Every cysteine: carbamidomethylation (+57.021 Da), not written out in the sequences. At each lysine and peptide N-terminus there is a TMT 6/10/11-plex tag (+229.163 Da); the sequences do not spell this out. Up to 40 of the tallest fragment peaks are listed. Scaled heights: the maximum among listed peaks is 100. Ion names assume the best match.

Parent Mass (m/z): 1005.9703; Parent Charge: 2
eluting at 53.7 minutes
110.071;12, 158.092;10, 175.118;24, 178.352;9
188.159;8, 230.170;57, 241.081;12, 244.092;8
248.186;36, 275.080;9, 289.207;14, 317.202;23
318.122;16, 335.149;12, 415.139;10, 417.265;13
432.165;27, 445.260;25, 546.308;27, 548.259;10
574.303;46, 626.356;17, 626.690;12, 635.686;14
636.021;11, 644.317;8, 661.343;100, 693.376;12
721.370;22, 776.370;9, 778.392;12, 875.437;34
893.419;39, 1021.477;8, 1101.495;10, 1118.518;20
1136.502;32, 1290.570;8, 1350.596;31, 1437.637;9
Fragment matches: 175.118 (y1), 335.149 (y2), 548.259 (y4), 661.343 (y5), 776.370 (y6), 875.437 (y7), 1118.518 (y9), 1290.570 (y11), 1437.637 (y12), 317.202 (b1), 445.260 (b2), 574.303 (b3), 721.370 (b4), 778.392 (b5), 893.419 (b6), 1021.477 (b7), 1136.502 (b8), 1350.596 (b10), 158.092 (y1-NH3), 318.122 (y2-NH3), 432.165 (y3-NH3), 644.317 (y5-NH3), 1101.495 (y9-NH3), 289.207 (a1), 417.265 (a2), 546.308 (a3), 693.376 (a4), 244.092 (int(DQ)), 275.080 (int(NC)), 230.170 (cleaved tag)
Putative peptide: SQEFGDQDVDLVNCR - very high
Modifications: only the fixed ones; Elemental formula: C80[13C]4H132N23[15N]O31S; Theoretical neutral mass: 2009.9316 Da; Precursor mass error: -2.7 ppm; Matched intensity: 83%; Bonds covered: 13 of 14; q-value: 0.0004; Precursor neutral mass: 2009.926 Da; Termini: one end was not made by the enzyme; Order not shown by the fragments: V12-N13

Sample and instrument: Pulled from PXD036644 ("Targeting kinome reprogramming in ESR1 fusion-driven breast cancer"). Species in the dataset: Homo sapiens and Mus musculus. Experimental condition: material: patient-derived xenograft tumor; clinical group: ER-positive breast cancer; fraction: 05. Cleavage enzyme: trypsin. Acquisition: HCD on LTQ Orbitrap.